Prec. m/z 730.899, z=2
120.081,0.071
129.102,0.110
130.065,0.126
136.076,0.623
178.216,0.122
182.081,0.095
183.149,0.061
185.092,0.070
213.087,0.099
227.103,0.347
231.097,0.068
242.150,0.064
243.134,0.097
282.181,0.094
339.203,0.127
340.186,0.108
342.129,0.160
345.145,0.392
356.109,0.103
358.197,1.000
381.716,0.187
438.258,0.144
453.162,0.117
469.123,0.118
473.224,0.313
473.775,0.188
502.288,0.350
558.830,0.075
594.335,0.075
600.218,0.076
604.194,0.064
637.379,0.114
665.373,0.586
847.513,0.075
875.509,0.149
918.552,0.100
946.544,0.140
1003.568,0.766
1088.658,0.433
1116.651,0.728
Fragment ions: y1 = 182.081 | y2 = 345.145 | b6 = 594.335 | b7 = 665.373 | b8^2 = 381.716 | b9 = 875.509 | b9^2 = 438.258 | b10 = 946.544 | b10^2 = 473.775 | b11 = 1003.568 | b11^2 = 502.288 | b12 = 1116.651 | b12^2 = 558.830 | a7 = 637.379 | a9 = 847.513 | a10 = 918.552 | a12 = 1088.658 | internal-LAG = 242.150 | internal-APL = 282.181 | internal-PLAG = 339.203 | imm(Y) = 136.076
ID: RTAPPAAPLAGLYY
P(correct): 0.99
Modified residues: none
Calculated monoisotopic mass: 1459.7823 Da
Backbone bonds with an ion: 8 of 13
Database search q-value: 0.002
Source protein: Transcription factor SOX-18 (SOX18, P35713)
Measured neutral mass: 1459.783 Da
Residues whose order the peaks leave open: R1-A6

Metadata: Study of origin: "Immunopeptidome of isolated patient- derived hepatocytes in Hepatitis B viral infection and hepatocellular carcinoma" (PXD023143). Sample source (organism): Homo sapiens. Recorded for this sample: extract: HLA-I bound peptides (immunoprecipitation). Measurement was carried out with no protease digestion. Acquisition: HCD on Orbitrap Fusion Lumos.